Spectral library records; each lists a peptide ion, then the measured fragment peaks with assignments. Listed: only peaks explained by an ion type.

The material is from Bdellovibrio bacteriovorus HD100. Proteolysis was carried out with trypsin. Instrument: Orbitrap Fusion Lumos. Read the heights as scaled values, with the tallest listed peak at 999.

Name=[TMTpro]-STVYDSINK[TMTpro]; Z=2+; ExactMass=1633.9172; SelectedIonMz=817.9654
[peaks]
305.214 = 309 whole tag;
392.246 = 390 b1;
451.320 = 493 y1;
475.283 = 96 b2-H2O;
493.293 = 461 b2;
548.336 = 87 y2-NH3;
564.365 = 242 a3;
565.362 = 741 y2;
574.353 = 115 b3-H2O;
592.362 = 543 b3;
678.446 = 170 y3;
755.424 = 320 b4;
765.477 = 874 y4;
808.959 = 200 precursor-H2O^2;
870.451 = 999 b5;
880.504 = 333 y5;
939.470 = 131 b6-H2O;
957.483 = 464 b6;
1042.572 = 115 a7;
1043.567 = 481 y6;
1052.555 = 184 b7-H2O;
1070.564 = 315 b7;
1142.633 = 136 y7;
1184.610 = 287 b8;
1243.685 = 169 y8
END
Confidence in the match: firm, 99%

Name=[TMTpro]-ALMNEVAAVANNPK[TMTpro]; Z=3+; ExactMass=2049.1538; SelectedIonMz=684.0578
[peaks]
305.213 = 294 whole tag;
376.251 = 170 b1;
451.319 = 606 y1;
489.335 = 201 b2;
548.372 = 999 y2;
620.376 = 349 b3;
662.413 = 178 y3;
734.420 = 361 b4;
847.498 = 155 y5;
863.459 = 828 b5;
962.530 = 218 b6
END
Confidence in the match: firm, 99%

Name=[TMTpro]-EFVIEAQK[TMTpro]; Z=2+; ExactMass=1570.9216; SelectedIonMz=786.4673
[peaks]
305.215 = 423 whole tag;
434.256 = 805 b1;
451.319 = 789 y1;
579.380 = 520 y2;
581.327 = 586 b2;
650.416 = 816 y3;
680.393 = 999 b3;
779.459 = 551 y4;
793.480 = 643 b4;
892.546 = 426 y5;
922.521 = 707 b5;
993.560 = 458 b6;
1138.685 = 412 y7
END
Confidence in the match: firm, 99%

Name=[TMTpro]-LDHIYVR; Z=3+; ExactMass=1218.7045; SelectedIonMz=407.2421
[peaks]
110.071 = 631 imm H;
175.119 = 216 y1;
249.160 = 43 int IY-CO;
257.161 = 66 y2-NH3;
274.187 = 91 y2;
277.154 = 50 int IY;
305.214 = 203 whole tag;
335.697 = 279 b3^2;
344.201 = 89 y5^2;
366.177 = 69 int DHI;
390.300 = 64 a1;
418.298 = 163 b1;
420.224 = 112 y3-NH3;
437.250 = 800 y3;
533.325 = 999 b2;
550.334 = 597 y4;
642.389 = 85 a3;
670.384 = 210 b3;
687.392 = 155 y5;
802.420 = 146 y6
END
Confidence in the match: firm, 99%